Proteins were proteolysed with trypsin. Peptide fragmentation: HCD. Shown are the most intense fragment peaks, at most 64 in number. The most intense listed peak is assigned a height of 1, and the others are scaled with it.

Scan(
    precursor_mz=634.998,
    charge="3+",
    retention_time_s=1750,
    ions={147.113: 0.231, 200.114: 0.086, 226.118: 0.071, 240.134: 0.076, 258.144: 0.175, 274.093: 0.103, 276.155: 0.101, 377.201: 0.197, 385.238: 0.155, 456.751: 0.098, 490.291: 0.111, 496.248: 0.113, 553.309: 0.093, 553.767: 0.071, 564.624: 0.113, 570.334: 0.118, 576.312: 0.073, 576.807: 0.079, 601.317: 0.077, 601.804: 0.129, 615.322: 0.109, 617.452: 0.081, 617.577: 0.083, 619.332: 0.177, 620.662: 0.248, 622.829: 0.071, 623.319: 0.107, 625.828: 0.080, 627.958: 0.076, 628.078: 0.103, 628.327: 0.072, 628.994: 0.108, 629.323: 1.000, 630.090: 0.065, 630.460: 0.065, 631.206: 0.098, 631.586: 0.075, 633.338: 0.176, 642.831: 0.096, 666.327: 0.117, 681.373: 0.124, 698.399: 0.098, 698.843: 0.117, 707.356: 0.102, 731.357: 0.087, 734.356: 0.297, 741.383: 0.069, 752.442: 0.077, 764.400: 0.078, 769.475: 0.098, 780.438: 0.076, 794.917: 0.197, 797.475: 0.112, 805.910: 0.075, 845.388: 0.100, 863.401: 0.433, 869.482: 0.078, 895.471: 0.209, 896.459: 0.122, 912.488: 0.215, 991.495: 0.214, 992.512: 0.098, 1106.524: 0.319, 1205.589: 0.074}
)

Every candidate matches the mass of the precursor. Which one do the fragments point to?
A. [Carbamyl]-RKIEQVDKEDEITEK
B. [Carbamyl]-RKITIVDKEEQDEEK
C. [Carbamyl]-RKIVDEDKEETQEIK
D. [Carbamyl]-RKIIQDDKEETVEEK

The answer is A, [Carbamyl]-RKIEQVDKEDEITEK. Matched b and y fragment ions: 20 for A, 3 for B, 2 for C and 12 for D.

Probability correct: 99%
Fragment assignments: y1 (147.113), b1 (200.114), y2-H2O (258.144), y2 (276.155), y3 (377.201), b7++ (456.751), y4 (490.291), y8++ (496.248), b4-NH3 (553.309), y9++ (553.767), b4 (570.334), b9-H2O++ (576.312), b9-NH3++ (576.807), y5-H2O (601.317), y5 (619.332), parent-H2O+++ (628.994), parent-NH3+++ (629.323), b10++ (642.831), b5-NH3 (681.373), b5 (698.399), b11-NH3++ (698.843), b11++ (707.356), y6 (734.356), b6-NH3 (780.438), b6 (797.475), b13-NH3++ (805.910), y7-H2O (845.388), y7 (863.401), b7-NH3 (895.471), b7 (912.488), y8 (991.495), y9 (1106.524), y10 (1205.589)